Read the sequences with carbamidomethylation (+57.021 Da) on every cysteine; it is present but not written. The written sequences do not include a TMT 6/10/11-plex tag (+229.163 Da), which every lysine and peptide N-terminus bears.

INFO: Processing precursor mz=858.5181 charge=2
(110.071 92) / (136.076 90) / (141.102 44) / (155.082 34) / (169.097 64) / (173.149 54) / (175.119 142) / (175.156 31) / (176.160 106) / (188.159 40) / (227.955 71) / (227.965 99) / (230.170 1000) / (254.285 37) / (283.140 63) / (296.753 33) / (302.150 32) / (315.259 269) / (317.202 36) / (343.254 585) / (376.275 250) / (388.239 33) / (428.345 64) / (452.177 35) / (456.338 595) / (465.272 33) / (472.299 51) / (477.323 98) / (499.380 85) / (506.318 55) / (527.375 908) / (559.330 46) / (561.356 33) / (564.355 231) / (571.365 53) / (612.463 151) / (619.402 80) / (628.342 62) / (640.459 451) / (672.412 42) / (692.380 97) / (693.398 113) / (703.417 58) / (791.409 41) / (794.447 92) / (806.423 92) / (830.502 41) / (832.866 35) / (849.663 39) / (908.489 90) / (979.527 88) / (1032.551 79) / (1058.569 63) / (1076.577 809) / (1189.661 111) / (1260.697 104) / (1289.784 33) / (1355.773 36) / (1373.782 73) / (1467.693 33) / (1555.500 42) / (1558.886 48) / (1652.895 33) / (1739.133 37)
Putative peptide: LLALPANTESTK
How sure: 99%
Mods: only the fixed ones
Calculated mass: 1715.0235 Da
Precursor mass error: -1.1 ppm
Explained intensity: 75%
Bonds covered: 11 of 11
Protein: Nucleolar protein 14 homolog (l(3)07882, Q9VEJ2)
Taxon: Drosophila melanogaster
Order not shown by the fragments: none
Assignments:
- 141.102: internal PA-CO
- 169.097: internal PA
- 230.170: tag ion
- 283.140: internal PAN
- 315.259: a(1)+
- 343.254: b(1)+
- 376.275: y(1)+
- 428.345: a(2)+
- 456.338: b(2)+
- 477.323: y(2)+
- 499.380: a(3)+
- 527.375: b(3)+
- 564.355: y(3)+
- 612.463: a(4)+
- 640.459: b(4)+
- 693.398: y(4)+
- 794.447: y(5)+
- 908.489: y(6)+
- 979.527: y(7)+
- 1058.569: y(8)-H2O+
- 1076.577: y(8)+
- 1189.661: y(9)+
- 1260.697: y(10)+
- 1355.773: y(11)-H2O+
- 1373.782: y(11)+

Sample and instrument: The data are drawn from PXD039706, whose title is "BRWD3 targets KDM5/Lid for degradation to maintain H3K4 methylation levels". Species: Drosophila melanogaster. Sample details: material: embryos; time: 18-24 h after egg laying; extract: anti-HA immunoprecipitation; mixed conditions: BRWD3-HA IP and Oregon-R control IP, 3 replicates each. The digest was prepared with trypsin. Mass spectrometer: Orbitrap Fusion. Fragmentation method: HCD.